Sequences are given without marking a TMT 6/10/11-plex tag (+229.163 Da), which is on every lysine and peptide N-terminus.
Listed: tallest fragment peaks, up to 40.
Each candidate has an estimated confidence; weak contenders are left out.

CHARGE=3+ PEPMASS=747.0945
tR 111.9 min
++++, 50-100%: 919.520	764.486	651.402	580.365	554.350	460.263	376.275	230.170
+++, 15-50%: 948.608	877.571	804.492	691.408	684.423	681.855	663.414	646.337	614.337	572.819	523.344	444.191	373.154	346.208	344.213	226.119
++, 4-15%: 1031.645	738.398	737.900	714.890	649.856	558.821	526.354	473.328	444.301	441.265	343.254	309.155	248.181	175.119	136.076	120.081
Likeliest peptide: NPLHIDPQM[+15.9949]ALLAGFK, 99%
PTMs: oxidation on M9 | Precursor error: +0.7 ppm | Intensity explained: 87% | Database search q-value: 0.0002 | Source protein: Peroxisomal multifunctional enzyme type 2 (Mfe2, Q9VXJ0) | Location: 498-513 | Taxon: Drosophila melanogaster | Precursor neutral mass: 2238.262 Da
Assignments:
* 376.275 = y1
* 523.344 = y2
* 580.365 = y3
* 651.402 = y4
* 764.486 = y5
* 877.571 = y6
* 948.608 = y7
* 344.213 = b1
* 441.265 = b2
* 554.350 = b3
* 691.408 = b4
* 346.208 = b4++
* 804.492 = b5
* 919.520 = b6
* 460.263 = b6++
* 572.819 = b8++
* 646.337 = b9++
* 681.855 = b10++
* 738.398 = b11++
* 1031.645 = y8-CH4SO
* 526.354 = a3
* 663.414 = a4
* 226.119 = int(PQ)
* 373.154 = int(PQM[+15.9949])
* 444.191 = int(PQM[+15.9949]A)
* 120.081 = immonium F
* 230.170 = cleaved tag

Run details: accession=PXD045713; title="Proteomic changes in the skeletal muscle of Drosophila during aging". Organism(s): Drosophila melanogaster. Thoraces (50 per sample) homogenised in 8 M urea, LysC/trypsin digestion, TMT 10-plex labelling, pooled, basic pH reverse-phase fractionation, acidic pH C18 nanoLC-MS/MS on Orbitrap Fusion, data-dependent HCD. Experimental condition: run type: fraction series; strain: w1118; material: thorax (skeletal muscle), male; mixed conditions: age 1 week and 8 weeks; fraction: 11. Peptides were produced with trypsin as the protease. Instrument used: Orbitrap Fusion. Fragmentation used: HCD.